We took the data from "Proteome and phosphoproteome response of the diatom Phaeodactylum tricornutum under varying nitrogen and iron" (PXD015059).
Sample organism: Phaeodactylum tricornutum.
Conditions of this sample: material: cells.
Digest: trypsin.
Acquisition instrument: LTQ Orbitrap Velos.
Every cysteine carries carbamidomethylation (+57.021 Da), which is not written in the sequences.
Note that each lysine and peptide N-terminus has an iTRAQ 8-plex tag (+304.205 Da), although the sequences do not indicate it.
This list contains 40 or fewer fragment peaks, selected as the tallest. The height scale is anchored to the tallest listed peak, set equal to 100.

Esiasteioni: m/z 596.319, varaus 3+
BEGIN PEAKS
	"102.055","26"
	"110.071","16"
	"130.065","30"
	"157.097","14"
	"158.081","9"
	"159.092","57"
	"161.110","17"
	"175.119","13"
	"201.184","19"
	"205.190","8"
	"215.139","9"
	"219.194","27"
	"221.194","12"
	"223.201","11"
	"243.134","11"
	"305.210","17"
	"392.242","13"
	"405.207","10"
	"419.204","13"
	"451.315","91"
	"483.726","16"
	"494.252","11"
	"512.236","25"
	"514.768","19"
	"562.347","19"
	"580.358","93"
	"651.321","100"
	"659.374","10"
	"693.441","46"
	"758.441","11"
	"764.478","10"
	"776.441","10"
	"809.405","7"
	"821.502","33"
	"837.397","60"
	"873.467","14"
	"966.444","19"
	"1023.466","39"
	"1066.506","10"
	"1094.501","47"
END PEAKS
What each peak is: 451.32 is y1 +K | 580.36 is y2 +E | 693.44 is y3 +L | 764.48 is y4 +A | 821.50 is y5 +G | 392.24 is b1 +S | 651.32 is b4 +SGD | 837.40 is b5 +W | 966.44 is b6 +E | 1023.47 is b7 +G | 1094.50 is b8 +A | 562.35 is y2-H2O | 809.41 is a5 | 1066.51 is a8 | 215.14 is internal LE-CO | 243.13 is internal LE | 102.06 is E immonium | 159.09 is W immonium | 305.21 is cleaved tag
Proposed sequence: SSGDWEGALEK - 99%
Modified residues: only the fixed ones | Calculated mass: 1785.9359 Da | Intensity explained: 69% | Cleavages seen: 8 of 10 | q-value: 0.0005